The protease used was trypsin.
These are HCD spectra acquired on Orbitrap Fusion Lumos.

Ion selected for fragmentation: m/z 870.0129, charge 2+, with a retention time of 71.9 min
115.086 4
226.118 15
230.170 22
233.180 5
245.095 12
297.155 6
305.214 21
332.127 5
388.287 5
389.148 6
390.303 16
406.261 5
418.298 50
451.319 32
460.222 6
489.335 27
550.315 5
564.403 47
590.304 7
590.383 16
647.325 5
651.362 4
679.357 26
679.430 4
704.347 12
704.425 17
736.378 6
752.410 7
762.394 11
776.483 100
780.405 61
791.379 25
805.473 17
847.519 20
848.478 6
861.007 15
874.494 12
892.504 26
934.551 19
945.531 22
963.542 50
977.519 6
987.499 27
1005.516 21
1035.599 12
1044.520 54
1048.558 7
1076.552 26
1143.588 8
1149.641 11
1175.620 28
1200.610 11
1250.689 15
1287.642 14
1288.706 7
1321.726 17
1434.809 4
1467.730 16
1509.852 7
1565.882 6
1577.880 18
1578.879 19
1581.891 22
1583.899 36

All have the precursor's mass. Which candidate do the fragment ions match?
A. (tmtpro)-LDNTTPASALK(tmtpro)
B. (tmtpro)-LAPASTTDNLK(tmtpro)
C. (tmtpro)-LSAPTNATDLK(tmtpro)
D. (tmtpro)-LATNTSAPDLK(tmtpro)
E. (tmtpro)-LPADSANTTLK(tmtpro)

Option D. The counts of b and y ions that match are 6 for A, 8 for B, 7 for C, 19 for D and 6 for E.

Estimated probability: 99%
Fragment annotation: 451.319 y1; 564.403 y2; 679.430 y3; 776.483 y4; 847.519 y5; 934.551 y6; 1035.599 y7; 1149.641 y8; 1250.689 y9; 1321.726 y10; 418.298 b1; 489.335 b2; 590.383 b3; 704.425 b4; 805.473 b5; 892.504 b6; 963.542 b7; 1175.620 b9; 1288.706 b10; 874.494 b6-H2O; 945.531 b7-H2O; 390.303 a1; 861.007 precursor-H2O^2; 305.214 whole tag